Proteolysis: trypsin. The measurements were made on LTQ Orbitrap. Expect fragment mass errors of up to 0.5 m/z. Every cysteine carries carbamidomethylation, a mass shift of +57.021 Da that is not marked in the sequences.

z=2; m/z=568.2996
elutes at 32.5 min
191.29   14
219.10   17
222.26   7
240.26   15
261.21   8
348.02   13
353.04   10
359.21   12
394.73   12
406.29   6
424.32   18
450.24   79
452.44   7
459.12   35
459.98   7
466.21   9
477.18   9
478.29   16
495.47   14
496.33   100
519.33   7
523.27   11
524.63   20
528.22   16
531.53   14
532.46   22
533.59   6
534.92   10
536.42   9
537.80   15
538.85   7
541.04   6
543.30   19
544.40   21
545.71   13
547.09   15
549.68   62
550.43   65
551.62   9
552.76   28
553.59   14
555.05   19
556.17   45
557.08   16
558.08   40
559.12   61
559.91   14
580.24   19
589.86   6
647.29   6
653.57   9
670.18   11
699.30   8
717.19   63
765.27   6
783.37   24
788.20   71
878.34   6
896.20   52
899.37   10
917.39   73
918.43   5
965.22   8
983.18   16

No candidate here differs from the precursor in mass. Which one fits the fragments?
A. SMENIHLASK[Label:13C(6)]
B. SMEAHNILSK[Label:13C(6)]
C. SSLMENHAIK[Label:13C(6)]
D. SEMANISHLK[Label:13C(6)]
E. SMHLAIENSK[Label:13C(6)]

B (SMEAHNILSK[Label:13C(6)]). Matched b and y ions: 11 for A, 18 for B, 5 for C, 9 for D and 8 for E.

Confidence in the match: almost certain
Explained peaks: 917.39 -> y8, 788.20 -> y7, 717.19 -> y6, 559.12 -> prec-H2O²⁺, 896.20 -> b8, 556.17 -> b5, 459.12 -> y8²⁺, 783.37 -> b7, 524.63 -> y9²⁺, 580.24 -> y5, 219.10 -> b2, 557.08 -> b5 iso1, 983.18 -> b9, 240.26 -> y2, 348.02 -> b3, 394.73 -> y7²⁺, 359.21 -> y6²⁺, 670.18 -> b6, 353.04 -> y3, 899.37 -> y8-H2O, 466.21 -> y4, 699.30 -> y6-H2O, 965.22 -> b9-H2O, 878.34 -> b8-H2O, 765.27 -> b7-H2O, 918.43 -> y8 iso1